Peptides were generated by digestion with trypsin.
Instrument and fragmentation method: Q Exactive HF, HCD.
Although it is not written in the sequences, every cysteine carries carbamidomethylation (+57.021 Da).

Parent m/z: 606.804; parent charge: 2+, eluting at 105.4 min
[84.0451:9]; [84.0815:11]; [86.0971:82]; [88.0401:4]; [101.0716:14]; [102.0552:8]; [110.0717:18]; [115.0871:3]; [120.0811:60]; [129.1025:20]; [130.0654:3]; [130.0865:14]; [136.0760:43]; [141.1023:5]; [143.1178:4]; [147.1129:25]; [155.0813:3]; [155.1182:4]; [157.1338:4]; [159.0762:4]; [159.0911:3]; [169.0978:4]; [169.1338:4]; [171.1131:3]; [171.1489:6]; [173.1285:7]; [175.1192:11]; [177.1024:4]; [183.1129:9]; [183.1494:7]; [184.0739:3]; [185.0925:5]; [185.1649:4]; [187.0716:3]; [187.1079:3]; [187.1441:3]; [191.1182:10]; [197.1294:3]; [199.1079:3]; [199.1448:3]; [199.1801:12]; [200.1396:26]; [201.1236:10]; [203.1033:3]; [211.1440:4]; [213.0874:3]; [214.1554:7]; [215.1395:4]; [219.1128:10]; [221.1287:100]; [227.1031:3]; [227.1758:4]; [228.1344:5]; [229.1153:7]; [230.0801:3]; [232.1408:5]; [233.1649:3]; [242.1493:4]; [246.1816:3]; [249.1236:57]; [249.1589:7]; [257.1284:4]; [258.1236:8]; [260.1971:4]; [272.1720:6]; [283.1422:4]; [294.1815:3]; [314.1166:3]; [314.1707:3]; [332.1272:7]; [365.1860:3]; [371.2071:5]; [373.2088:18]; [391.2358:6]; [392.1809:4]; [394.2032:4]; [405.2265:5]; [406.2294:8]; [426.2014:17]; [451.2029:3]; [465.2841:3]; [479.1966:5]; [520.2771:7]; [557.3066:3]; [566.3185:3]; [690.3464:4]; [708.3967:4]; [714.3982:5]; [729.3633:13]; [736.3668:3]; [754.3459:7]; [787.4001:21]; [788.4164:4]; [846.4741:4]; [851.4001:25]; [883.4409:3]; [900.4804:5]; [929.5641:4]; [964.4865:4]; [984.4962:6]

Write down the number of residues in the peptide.
Residues: 10.

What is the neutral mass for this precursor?
Taking the proton mass 1.00728 off the m/z and then multiplying by 2 gives 1211.593 Da.

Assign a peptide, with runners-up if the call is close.
TFLPSM(ox)FPEK (prob. 0.99)

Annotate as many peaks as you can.
immonium E-H2O = 84.0451, immonium K-NH3 = 84.0815, immonium L/I = 86.0971, immonium E = 102.0552, immonium F = 120.0811, y1-H2O = 129.1025, y1-NH3 = 130.0865, y1 = 147.1129, int. LP-CO = 183.1494, int. PS = 185.0925, int. PE-CO = 199.1079, int. LP = 211.1440, a2 = 221.1287, int. PE = 227.1031, b2 = 249.1236, int. PSM(ox)-H2O = 314.1166, int. PSM(ox) = 332.1272, y3 = 373.2088, y7-CH4SO^2 = 394.2032, y7^2 = 426.2014, int. PSM(ox)F = 479.1966, y4 = 520.2771, y6-CH4SO = 690.3464, y6 = 754.3459, y7-CH4SO = 787.4001, y7 = 851.4001, y8-CH4SO = 900.4804, y8 = 964.4865

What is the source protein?
Neuroglian (sax-7, Q53U87, Caenorhabditis elegans), residues 85 to 94.